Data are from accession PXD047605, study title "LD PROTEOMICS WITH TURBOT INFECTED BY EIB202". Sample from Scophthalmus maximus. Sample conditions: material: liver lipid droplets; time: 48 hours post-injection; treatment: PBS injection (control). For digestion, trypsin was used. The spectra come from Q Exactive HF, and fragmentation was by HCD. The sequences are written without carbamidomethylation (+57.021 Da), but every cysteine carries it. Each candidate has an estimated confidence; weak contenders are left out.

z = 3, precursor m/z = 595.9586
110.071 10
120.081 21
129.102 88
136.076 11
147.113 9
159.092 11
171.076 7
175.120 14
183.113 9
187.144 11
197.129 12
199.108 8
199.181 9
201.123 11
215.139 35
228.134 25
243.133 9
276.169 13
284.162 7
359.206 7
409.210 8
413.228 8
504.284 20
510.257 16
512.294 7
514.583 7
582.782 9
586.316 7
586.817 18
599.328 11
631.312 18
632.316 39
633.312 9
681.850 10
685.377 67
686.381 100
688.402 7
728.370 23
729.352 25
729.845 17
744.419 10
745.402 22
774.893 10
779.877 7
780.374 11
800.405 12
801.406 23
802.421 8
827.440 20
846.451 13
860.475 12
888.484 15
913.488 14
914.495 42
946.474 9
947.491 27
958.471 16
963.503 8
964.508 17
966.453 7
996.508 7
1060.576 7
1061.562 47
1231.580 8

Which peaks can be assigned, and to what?
175.120 y(1); 276.169 y(2); 413.228 y(3); 512.294 y(4); 599.328 y(5); 728.370 y(6); 827.440 y(7); 958.471 y(8); 1231.580 y(10); 729.352 y(12)^2+; 779.877 y(13)^2+; 228.134 b(2); 409.210 b(4)-NH3; 110.071 Imm-H; 159.092 Imm-W; 780.374 y(13)^2+ iso1

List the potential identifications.
LNTPESWMVESVHTR, probability 0.99

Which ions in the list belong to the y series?
y1, y2, y3, y4, y5, y6, y7, y8, y10, y12 and y13.

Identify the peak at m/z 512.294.
What appears at m/z 512.294 is y(4), namely the last 4 residues (VHTR), charge 1+.

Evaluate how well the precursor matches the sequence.
Expected m/z 595.9578; deviation +1.3 ppm.